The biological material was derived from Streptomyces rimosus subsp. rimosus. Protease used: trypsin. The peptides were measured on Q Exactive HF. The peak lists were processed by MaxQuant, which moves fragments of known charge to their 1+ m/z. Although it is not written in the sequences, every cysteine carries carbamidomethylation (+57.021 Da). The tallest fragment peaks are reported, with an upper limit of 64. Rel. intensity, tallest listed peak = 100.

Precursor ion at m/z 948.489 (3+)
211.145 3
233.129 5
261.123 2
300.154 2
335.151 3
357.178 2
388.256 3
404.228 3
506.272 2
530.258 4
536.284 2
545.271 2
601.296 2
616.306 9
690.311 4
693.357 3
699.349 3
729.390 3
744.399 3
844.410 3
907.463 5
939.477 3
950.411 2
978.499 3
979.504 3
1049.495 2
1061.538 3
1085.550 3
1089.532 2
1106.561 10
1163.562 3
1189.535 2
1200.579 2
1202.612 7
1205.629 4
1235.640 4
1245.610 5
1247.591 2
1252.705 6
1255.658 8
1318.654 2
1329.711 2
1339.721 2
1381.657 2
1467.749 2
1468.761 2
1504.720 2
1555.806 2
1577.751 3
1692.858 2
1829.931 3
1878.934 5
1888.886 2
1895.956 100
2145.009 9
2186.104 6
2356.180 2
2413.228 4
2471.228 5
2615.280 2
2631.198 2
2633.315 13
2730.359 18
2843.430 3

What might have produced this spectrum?
1. IPYGGGIGAVEHHSESPEALFAHVAGLK 99%

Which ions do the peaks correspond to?
211.145 (b2), 300.154 (int AVE), 357.178 (int GAVE), 388.256 (y4), 545.271 (b6), 1235.640 (y25^2+), 1252.705 (y12), 1339.721 (y13), 1504.720 (b15), 1555.806 (y15), 1692.858 (y16), 1829.931 (y17), 1888.886 (b19), 2186.104 (y21), 2356.180 (y23), 2413.228 (y24), 2615.280 (y26-H2O), 2633.315 (y26), 2730.359 (y27)

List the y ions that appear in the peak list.
y4, y12, y13, y15, y16, y17, y21, y23, y24, y25, y26 and y27.